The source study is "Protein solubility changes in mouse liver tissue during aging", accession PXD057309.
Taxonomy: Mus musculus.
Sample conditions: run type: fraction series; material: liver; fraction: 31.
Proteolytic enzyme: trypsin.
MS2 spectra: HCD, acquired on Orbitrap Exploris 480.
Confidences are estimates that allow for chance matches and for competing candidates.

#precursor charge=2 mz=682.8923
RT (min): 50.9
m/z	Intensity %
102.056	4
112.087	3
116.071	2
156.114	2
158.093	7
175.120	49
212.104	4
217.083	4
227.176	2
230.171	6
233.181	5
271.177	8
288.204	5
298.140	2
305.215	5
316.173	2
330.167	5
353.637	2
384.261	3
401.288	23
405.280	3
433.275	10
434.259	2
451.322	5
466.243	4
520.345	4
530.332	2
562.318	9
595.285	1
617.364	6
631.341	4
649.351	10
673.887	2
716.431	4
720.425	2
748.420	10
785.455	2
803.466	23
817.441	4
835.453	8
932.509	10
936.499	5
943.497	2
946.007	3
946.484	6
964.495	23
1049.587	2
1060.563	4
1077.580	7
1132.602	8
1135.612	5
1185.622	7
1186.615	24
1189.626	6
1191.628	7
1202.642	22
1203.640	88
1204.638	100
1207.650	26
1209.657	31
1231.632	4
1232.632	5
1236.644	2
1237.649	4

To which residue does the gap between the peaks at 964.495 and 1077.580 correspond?
The step is 113.085; leucine or isoleucine (L/I) has residue mass 113.084 and matches it.

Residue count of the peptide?
Peptide length = 9 residues.

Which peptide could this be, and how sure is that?
[TMTpro]-QESVSELLR [very high, 99%]

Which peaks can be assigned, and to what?
175.120 is y1 | 288.204 is y2 | 401.288 is y3 | 530.332 is y4 | 617.364 is y5 | 716.431 is y6 | 803.466 is y7 | 932.509 is y8 | 433.275 is b1 | 562.318 is b2 | 649.351 is b3 | 748.420 is b4 | 835.453 is b5 | 964.495 is b6 | 1077.580 is b7 | 158.093 is y1-17 | 271.177 is y2-17 | 384.261 is y3-17 | 785.455 is y7-18 | 631.341 is b3-18 | 817.441 is b5-18 | 946.484 is b6-18 | 405.280 is a1 | 720.425 is a4 | 936.499 is a6 | 1049.587 is a7 | 673.887 is precursor-18^2 | 330.167 is int SEL | 102.056 is imm. E | 112.087 is imm. R-17 | 305.215 is whole tag